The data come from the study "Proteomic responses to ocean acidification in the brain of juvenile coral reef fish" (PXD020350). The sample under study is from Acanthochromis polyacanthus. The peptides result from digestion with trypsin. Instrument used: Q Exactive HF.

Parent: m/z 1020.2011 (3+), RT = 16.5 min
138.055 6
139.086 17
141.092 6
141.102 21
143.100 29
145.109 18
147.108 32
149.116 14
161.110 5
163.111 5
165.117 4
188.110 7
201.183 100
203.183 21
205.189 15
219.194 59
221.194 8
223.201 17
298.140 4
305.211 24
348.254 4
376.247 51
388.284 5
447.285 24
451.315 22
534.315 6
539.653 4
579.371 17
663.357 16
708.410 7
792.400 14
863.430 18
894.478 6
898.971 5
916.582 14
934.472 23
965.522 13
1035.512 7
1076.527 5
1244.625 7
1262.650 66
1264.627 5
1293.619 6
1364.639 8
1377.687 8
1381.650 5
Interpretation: [+304.2054]-AASEEAATEEAK[+304.2054]PAEAGEEGAK[+304.2054] (99%)
Chemical formula: C108[13C]21H212N33[15N]3O48
Calculated mass: 3057.5870 Da
Intensity explained: 44%
Bond coverage: 15 of 21
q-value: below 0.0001
Protein: Myristoylated alanine-rich C-kinase substrate (A0A3Q1EGV6)
Organism: Acanthochromis polyacanthus
Order not fixed by the main ion series: E9-A11, P13-E15, G17-E18, G20-A21
Annotation:
298.140	internal-PAE
305.211	tag ion
348.254	a1
376.247	b1
447.285	b2
451.315	y1
534.315	b3
579.371	y3
663.357	b4
708.410	y4
792.400	b5
863.430	b6
894.478	y6
898.971	b12^2+
934.472	b7
965.522	y7
1035.512	b8
1244.625	y10-H2O
1262.650	y10
1364.639	b11